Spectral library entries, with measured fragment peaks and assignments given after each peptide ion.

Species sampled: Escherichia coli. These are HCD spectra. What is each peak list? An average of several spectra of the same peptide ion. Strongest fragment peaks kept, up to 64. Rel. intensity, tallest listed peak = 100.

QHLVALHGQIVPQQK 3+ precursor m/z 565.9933
120.081:17.03 129.102:69.04[y1-H2O] 130.087:31.85[y1-NH3] 136.076:58.56 147.113:50.36[y1]
157.096:12.29 157.133:20.83[int AL-CO] 159.077:8.93 169.097:21.62 175.119:72.53
183.077:12.60 183.113:12.18 185.128:9.04[int AL] 186.087:9.26[int GQ] 186.123:9.12
187.144:21.90 199.180:13.50 200.103:28.36 201.123:16.63 215.139:13.25
220.119:18.07 221.103:32.84 226.118:38.80[int PQ] 228.134:47.50 240.135:10.30
242.149:12.83[int QI] 246.090:28.84 248.115:25.13[b2-H2O] 249.098:79.58[b2-NH3] 258.145:26.84[y2-NH3]
266.124:13.86[b2] 275.171:16.64[y2] 299.170:8.97[int GQI] 313.186:9.91 354.179:18.25[int PQQ]
362.184:22.53[b3-NH3] 461.252:15.01[b4-NH3] 470.266:10.70 483.257:13.27[y4-NH3] 483.767:32.67[b9-H2O^2]
484.266:47.23 500.283:100.00[y4] 517.792:24.32[y9^2] 526.808:9.59 531.308:14.45[b5-H2O]
532.292:20.87[b5-NH3] 535.298:11.30 540.311:21.25[b10-H2O^2] 540.804:25.81[b10-NH3^2] 554.647:12.74
559.989:29.96[precursor-H2O^3] 560.322:40.22[precursor-NH3^3] 589.842:15.23[b11-H2O^2] 599.355:20.60[y5] 609.850:11.89[y11^2]
644.389:17.79[b6-H2O] 689.378:9.11 715.927:16.96[y13^2] 850.427:15.38 897.516:30.62[y8]
931.550:26.60 963.510:8.79 1034.559:10.67 1179.664:10.21[b11-NH3]
Confidence in the match: 99%

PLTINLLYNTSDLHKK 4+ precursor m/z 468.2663
129.102:17.29[y1-H2O] 130.087:10.09[y1-NH3] 136.076:72.75[immonium Y] 147.113:15.87[y1] 159.092:14.25
175.119:27.17 183.149:42.70[a2] 199.144:10.60 199.181:8.07 200.139:10.11
207.113:20.64 211.144:26.95[b2] 219.150:13.20 221.128:11.43 233.092:9.42
240.134:12.70 249.160:16.93 258.145:10.79 278.114:15.14[int YN] 286.140:7.44
288.204:13.66 294.182:13.72[b3-H2O] 312.193:13.16[b3] 338.183:11.28 404.225:13.87
407.267:9.56[b4-H2O] 412.269:9.41[y3] 413.226:12.46 414.733:8.45[y7^2] 425.279:9.11[b4]
451.267:17.72 460.247:8.35 463.244:11.55[y8-NH3^2] 471.755:17.09[y8^2] 510.250:13.81
517.311:15.71 521.308:8.91[b5-H2O] 522.303:70.56 525.351:8.09[y4] 528.251:16.20
539.320:33.72[b5] 544.279:10.11[y9-H2O^2] 544.778:15.00[y9-NH3^2] 553.286:43.63[y9^2] 609.827:12.29[y10^2]
617.366:9.53 625.277:10.45 627.323:11.40 633.336:13.05 635.384:10.08[b6-NH3]
651.347:100.00 652.402:23.67[b6] 653.415:9.80[b6 isotope] 687.325:14.53 688.359:21.13
703.390:26.54 724.346:24.83 727.412:21.98[y6] 728.374:16.50 804.400:13.26
821.451:7.64[y14-H2O^2] 828.457:29.13[y7] 837.428:11.44 942.499:17.26[y8]
Confidence in the match: 99%

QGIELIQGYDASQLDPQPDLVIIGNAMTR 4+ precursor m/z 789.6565
217.082:10.82 217.134:9.77 229.154:19.68 244.130:11.65 245.111:15.47
254.149:8.84 299.172:11.82[b3] 300.155:17.16[int GIE] 323.171:11.27[int PQP] 331.161:12.17
336.118:9.48[int GYD] 383.235:14.92 411.185:14.82[b4-NH3] 425.241:15.33[int PDLV] 428.214:47.39[b4]
464.177:11.17[int QGYD] 496.274:8.87 523.285:9.01[b5-H2O] 524.274:17.52[b5-NH3] 541.301:17.93[b5]
554.298:18.58 573.295:12.38 583.325:10.95 592.288:17.19[y5] 625.335:8.88
637.363:10.44[b6-NH3] 649.308:100.00[y6] 651.308:10.91 674.406:20.43 676.313:14.03
734.357:15.30 762.393:72.56[y7] 765.396:11.05 780.894:14.00 782.445:15.73[b7]
805.391:17.71 821.445:13.61[b8-H2O] 823.441:13.39 839.461:9.28[b8] 852.496:11.44
875.478:67.09[y8] 888.450:9.95 905.503:10.28 906.444:25.59 920.516:8.91
948.486:11.14 971.406:13.44 972.439:10.13 974.541:24.18[y9] 977.476:28.54
1002.526:10.72[b9] 1007.543:18.32 1084.538:13.76 1087.628:10.58[y10] 1106.521:17.49
1117.557:12.16[b10] 1130.627:19.62 1146.578:9.16 1150.597:12.94 1151.586:9.36
1269.590:10.68 1299.713:52.15[y12] 1313.652:13.20 1370.642:10.83
Confidence in the match: 99%

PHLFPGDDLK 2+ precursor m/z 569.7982
102.055:3.88 110.072:20.07[immonium H] 120.082:19.86[immonium F] 129.102:26.76[y1-H2O] 130.087:19.20[y1-NH3]
134.994:4.84 136.076:11.82 138.055:9.61 147.113:32.81[y1] 157.133:3.70
163.100:3.34 166.061:23.29 175.119:7.64 179.118:13.35 187.145:7.32
201.124:3.81 207.123:13.35[a2] 210.027:5.40 216.661:10.03 219.150:11.29
221.130:4.69 223.156:4.86[int HL-CO] 235.119:100.00[b2] 239.139:6.48 247.146:3.93
249.124:3.69 251.150:12.92[int HL] 257.150:14.15 260.197:34.13[y2] 267.134:3.86
285.145:19.82 303.409:7.32 303.450:8.12 303.528:3.41 331.235:3.88
348.203:12.98[b3] 375.224:4.43[y3] 385.136:11.59[int PGDD] 397.212:4.04 398.223:7.03[int HLF]
404.211:4.65 426.215:8.97 439.731:4.09 467.275:4.06[a4] 495.275:8.98[b4]
521.272:32.45[y9^2] 526.263:15.62 626.301:3.27 637.329:6.70 642.309:10.25
644.325:58.89[y6] 741.378:26.71 791.396:33.06[y7] 792.389:10.83[y7 isotope] 807.420:10.80
854.449:10.39 878.453:18.12 879.416:14.04 894.471:20.18 904.477:36.62[y8]
932.474:3.97 963.537:7.37 992.534:6.29 1041.553:6.16
Confidence in the match: 99%